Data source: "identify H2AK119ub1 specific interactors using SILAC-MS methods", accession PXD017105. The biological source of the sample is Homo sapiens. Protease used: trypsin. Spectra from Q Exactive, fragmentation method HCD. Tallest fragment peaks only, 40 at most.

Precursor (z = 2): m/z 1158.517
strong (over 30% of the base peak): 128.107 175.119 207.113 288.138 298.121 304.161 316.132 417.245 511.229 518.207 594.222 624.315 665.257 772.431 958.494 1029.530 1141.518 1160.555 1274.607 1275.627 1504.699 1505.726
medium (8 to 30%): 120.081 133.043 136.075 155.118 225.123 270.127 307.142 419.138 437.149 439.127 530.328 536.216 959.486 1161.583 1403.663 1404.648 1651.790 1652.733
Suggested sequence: (+42.01)-LC(+57.02)YDAFTENMAGENQLLER, fairly confident
Molecular formula: C98H150N26O35S2 | Calculated monoisotopic mass: 2315.0198 Da | Bonds covered: 14 of 18 | From protein: DNA-dependent protein kinase catalytic subunit (PRKDC, P78527) | Residues: 1918-1936 | Organism: Homo sapiens
Fragment ions: y1 = 175.12 | y2 = 304.16 | y3 = 417.25 | y4 = 530.33 | y6 = 772.43 | y8 = 958.49 | y9 = 1029.53 | y10 = 1160.56 | y11 = 1274.61 | y12 = 1403.66 | y13 = 1504.70 | y14 = 1651.79 | b2 = 316.13 | b4 = 594.22 | b5 = 665.26 | b2-H2O = 298.12 | a1 = 128.11 | a2 = 288.14 | int C(+57.02)YD = 439.13 | imm F = 120.08 | imm C(cam) = 133.04 | imm Y = 136.08